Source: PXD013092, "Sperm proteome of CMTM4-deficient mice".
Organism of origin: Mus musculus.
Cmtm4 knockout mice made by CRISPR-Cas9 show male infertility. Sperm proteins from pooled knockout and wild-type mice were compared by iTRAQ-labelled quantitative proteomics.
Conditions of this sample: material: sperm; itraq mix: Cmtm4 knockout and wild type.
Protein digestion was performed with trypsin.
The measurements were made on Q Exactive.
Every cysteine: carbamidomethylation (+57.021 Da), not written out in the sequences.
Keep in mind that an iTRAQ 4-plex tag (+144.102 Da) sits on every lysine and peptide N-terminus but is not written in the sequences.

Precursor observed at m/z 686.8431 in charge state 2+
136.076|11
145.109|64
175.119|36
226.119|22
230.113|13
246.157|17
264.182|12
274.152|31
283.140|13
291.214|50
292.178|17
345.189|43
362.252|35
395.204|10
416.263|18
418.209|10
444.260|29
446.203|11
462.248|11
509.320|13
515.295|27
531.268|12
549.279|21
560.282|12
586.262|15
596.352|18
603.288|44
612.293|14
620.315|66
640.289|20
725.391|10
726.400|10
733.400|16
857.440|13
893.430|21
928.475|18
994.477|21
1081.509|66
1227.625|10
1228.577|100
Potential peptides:
* FSTCIPQGYR: near certain
Formula: C58[13C]3H93N16[15N]O17S | Matched intensity: 45% | Cleavages seen: 7 of 9 | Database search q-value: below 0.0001 | Source protein: Sperm-associated antigen 8 (Spag8, Q3V0Q6) | Protein positions: 180-189 | Measured neutral mass: 1371.672 Da | Residues whose order the peaks leave open: P6-Q7, G8-Y9
Labelled peaks:
136.076|11 <Imm-Y>
145.109|64 <tag ion>
175.119|36 <y1>
226.119|22 <?>
230.113|13 <?>
246.157|17 <?>
264.182|12 <a1>
274.152|31 <?>
283.140|13 <int. PQG>
291.214|50 <?>
292.178|17 <b1>
345.189|43 <?>
362.252|35 <?>
395.204|10 <y3>
416.263|18 <?>
418.209|10 <?>
444.260|29 <?>
446.203|11 <int. PQGY>
462.248|11 <b3-H2O>
509.320|13 <?>
515.295|27 <?>
531.268|12 <?>
549.279|21 <?>
560.282|12 <?>
586.262|15 <?>
596.352|18 <?>
603.288|44 <y5-NH3>
612.293|14 <a4>
620.315|66 <y5>
640.289|20 <b4>
725.391|10 <?>
726.400|10 <?>
733.400|16 <y6>
857.440|13 <?>
893.430|21 <y7>
928.475|18 <?>
994.477|21 <y8>
1081.509|66 <y9>
1227.625|10 <?>
1228.577|100 <?>